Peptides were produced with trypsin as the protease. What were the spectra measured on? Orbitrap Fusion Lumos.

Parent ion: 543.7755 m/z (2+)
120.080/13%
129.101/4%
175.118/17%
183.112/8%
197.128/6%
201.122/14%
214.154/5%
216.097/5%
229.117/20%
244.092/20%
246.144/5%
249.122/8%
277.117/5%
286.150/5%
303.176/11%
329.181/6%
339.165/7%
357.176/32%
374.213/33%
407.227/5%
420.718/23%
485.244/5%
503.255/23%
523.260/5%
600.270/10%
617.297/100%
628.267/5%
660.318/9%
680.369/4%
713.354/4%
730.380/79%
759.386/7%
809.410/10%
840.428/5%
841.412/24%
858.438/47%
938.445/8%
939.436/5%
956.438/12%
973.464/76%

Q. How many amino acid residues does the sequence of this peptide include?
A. The peptide has 9 residues.

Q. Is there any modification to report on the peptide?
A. None.

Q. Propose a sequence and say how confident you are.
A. IDQLNEAQR (0.99)

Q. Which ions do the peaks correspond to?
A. 175.118 [y1]; 201.122 [a2]; 216.097 [internal DQ-CO]; 229.117 [b2]; 244.092 [internal DQ]; 286.150 [y2-NH3]; 303.176 [y2]; 329.181 [a3]; 339.165 [b3-H2O]; 357.176 [b3]; 374.213 [y3]; 420.718 [y7-H2O(2+)]; 485.244 [y4-H2O]; 503.255 [y4]; 600.270 [y5-NH3]; 617.297 [y5]; 730.380 [y6]; 840.428 [y7-H2O]; 841.412 [y7-NH3]; 858.438 [y7]; 956.438 [y8-NH3]; 973.464 [y8]

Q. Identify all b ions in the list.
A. b2 and b3.

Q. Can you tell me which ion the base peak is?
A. The peak at m/z 617.297 is assigned to y5, which represents the last 5 residues (NEAQR), charge 1+.